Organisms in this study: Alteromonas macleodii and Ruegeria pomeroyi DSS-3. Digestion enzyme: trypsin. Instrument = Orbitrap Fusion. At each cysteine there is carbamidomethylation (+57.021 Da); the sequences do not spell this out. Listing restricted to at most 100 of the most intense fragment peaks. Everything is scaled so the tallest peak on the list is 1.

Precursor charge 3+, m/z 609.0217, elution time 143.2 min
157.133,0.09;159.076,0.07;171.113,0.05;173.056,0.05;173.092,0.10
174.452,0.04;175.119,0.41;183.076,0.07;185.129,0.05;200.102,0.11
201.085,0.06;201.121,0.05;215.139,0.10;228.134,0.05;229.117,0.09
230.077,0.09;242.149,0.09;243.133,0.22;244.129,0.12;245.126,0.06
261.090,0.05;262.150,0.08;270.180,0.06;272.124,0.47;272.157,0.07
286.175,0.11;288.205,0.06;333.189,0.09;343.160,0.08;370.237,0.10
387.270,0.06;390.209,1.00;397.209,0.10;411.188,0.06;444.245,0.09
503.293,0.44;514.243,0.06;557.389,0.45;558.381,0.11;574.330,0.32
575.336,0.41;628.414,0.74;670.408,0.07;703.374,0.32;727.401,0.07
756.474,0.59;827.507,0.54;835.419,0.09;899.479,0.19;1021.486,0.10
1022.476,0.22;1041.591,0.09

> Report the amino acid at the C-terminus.
Arginine (R).

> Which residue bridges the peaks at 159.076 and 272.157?
The gap is 113.081, which matches leucine or isoleucine (L/I), residue mass 113.084.

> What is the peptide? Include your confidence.
TGITALLNDVAQAGLVLR - 0.99

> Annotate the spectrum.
[(175.12, "y1"), (288.21, "y2"), (387.27, "y3"), (628.41, "y6"), (756.47, "y7"), (827.51, "y8"), (1041.59, "y10"), (575.34, "y17+++"), (159.08, "b2"), (272.16, "b3"), (444.25, "b5"), (670.41, "b7"), (899.48, "b9"), (242.15, "internal AGL"), (270.18, "internal GLV"), (286.18, "internal ITA"), (343.16, "internal LND")]